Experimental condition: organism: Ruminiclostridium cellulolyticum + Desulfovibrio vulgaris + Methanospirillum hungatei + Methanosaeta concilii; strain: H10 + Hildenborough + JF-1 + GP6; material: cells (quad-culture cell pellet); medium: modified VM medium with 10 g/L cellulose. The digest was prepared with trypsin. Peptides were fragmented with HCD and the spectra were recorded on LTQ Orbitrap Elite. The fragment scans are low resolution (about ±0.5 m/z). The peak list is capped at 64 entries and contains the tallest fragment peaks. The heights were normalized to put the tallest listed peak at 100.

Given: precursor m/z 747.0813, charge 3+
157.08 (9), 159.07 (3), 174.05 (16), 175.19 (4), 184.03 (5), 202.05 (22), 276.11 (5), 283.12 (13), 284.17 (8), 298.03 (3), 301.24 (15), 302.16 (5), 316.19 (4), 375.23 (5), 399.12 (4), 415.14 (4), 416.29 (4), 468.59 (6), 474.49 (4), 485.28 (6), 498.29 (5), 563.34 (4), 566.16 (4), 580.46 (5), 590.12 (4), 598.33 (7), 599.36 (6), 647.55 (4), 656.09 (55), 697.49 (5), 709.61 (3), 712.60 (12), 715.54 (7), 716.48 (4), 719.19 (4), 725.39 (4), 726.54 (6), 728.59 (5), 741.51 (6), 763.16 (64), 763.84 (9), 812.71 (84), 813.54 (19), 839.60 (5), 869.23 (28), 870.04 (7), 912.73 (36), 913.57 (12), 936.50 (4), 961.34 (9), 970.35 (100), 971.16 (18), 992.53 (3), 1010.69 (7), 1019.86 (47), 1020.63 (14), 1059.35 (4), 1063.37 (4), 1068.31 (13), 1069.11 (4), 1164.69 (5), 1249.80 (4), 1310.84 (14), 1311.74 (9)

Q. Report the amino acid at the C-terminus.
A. The residue is lysine (K).

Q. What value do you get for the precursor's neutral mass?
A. Evaluating 3 × (m/z − 1.00728) gives 2238.222 Da.

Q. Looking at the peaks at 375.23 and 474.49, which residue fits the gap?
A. The gap amounts to 99.26; the matching residue is valine (V) at residue mass 99.07.

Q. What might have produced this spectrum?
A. NSVDSLVTIPNDRLLQVVEK
Est. probability: 0.99

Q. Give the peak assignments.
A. 174.05 a2 | 202.05 b2 | 276.11 y2 | 283.12 b3-18 | 301.24 b3 | 375.23 y3 | 416.29 b4 | 474.49 y4 | 485.28 b5-18 | 656.09 y11^2 | 712.60 y12^2 | 763.16 y13^2 or b14^2 | 812.71 y14^2 | 869.23 y15^2 | 912.73 y16^2 | 961.34 y17-18^2 | 970.35 y17^2 | 1010.69 y18-18^2 | 1019.86 y18^2 | 1063.37 y19^2 | 1310.84 y11 | 1311.74 y11 13C

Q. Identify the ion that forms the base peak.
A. The identity of the m/z 970.35 peak is y17^2: the last 17 residues (DSLVTIPNDRLLQVVEK), charge 2+.

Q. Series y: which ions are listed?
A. y2, y3, y4, y11, y12, y14, y15, y16, y17, y18 and y19.

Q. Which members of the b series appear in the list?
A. b2, b3 and b4.